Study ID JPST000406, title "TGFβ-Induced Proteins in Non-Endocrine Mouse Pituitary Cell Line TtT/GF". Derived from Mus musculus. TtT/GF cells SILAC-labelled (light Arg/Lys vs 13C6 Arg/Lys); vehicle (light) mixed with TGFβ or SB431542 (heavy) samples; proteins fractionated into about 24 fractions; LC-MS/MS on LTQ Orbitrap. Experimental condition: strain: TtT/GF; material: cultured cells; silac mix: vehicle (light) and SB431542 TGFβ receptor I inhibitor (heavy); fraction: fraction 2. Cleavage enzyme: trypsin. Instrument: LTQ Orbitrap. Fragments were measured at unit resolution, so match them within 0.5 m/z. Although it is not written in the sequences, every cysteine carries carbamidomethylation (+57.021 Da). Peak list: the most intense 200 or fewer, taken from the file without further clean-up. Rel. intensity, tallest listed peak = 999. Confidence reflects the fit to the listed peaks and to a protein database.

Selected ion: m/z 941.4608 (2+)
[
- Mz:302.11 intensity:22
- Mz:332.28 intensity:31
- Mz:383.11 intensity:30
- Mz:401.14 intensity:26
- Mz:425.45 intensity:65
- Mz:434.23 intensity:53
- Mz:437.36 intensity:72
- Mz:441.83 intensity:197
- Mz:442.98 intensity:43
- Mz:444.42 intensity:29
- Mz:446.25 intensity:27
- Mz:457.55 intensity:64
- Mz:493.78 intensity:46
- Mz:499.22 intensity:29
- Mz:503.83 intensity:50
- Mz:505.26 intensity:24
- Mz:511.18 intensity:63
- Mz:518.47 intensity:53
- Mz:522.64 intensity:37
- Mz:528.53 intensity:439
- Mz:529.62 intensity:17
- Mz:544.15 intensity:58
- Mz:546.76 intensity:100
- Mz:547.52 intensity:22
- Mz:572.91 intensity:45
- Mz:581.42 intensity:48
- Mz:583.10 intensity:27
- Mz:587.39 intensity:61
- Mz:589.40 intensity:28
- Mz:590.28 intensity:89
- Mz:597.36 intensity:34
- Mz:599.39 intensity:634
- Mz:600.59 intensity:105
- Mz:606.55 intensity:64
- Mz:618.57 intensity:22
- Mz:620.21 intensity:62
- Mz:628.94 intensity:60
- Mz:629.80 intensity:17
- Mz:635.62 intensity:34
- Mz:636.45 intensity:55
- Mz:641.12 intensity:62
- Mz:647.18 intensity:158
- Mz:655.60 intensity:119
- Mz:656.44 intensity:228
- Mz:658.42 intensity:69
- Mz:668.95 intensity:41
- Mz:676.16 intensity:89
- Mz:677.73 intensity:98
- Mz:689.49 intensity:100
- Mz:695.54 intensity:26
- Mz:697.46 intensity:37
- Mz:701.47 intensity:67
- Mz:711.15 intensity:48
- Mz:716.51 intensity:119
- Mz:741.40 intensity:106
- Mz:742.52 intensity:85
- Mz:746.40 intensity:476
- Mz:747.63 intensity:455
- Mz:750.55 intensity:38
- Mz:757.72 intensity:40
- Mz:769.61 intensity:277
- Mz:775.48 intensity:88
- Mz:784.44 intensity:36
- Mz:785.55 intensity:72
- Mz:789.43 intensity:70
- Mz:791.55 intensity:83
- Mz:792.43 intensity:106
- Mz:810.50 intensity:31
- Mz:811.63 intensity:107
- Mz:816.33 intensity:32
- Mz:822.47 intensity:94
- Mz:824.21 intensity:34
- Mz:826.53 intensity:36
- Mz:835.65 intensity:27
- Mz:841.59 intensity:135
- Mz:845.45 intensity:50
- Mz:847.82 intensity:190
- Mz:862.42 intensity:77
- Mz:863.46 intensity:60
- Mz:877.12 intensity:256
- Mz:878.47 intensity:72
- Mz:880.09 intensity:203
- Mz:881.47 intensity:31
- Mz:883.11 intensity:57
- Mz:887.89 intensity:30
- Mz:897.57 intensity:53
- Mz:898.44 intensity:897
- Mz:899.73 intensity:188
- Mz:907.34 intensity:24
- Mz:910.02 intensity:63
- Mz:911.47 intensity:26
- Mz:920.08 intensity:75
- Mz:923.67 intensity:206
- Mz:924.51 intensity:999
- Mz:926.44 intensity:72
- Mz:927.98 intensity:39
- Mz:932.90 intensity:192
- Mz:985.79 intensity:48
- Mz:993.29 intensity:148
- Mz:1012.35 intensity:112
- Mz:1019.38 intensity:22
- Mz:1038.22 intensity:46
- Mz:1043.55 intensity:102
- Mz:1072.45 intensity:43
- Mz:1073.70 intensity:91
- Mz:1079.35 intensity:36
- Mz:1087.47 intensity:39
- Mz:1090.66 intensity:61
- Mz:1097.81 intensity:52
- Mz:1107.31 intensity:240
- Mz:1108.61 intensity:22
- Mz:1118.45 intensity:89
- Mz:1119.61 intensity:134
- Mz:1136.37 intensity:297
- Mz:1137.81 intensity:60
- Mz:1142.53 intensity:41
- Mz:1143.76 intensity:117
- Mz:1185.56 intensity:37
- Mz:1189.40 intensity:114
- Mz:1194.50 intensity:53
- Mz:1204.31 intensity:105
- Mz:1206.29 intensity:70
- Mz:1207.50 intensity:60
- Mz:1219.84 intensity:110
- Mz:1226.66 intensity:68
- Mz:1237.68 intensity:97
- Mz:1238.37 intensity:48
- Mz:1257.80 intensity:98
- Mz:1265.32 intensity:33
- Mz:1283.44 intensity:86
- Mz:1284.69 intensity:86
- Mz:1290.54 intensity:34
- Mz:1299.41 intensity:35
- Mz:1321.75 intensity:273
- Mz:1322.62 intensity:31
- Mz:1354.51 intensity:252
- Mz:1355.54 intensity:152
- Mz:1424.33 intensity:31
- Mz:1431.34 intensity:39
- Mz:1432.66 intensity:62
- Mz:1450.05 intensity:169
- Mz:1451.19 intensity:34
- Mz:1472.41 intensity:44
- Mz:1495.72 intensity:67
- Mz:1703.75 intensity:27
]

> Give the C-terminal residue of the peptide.
Arginine, symbol R.

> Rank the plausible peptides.
FGVEQDVDM(ox)VFASFIR(+6), 99%

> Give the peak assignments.
y4+ = 528.53, y5+ = 599.39, y6+ = 746.40, y7+ = 845.45, y11+ = 1321.75, b6+ = 676.16, b7+ = 775.48, b10+ = 1136.37, b11+ = 1283.44, b12+ = 1354.51, y5-H2O+ = 581.42, y12-NH3+ = 1432.66, y12-H2O++ = 716.51, b5-NH3+ = 544.15, b6-H2O+ = 658.42, b9-H2O+ = 1019.38, b10-H2O+ = 1118.45, b10-NH3+ = 1119.61, y4+ 13C = 529.62, y5+ 13C = 600.59, y11+ 13C = 1322.62, b12+ 13C = 1355.54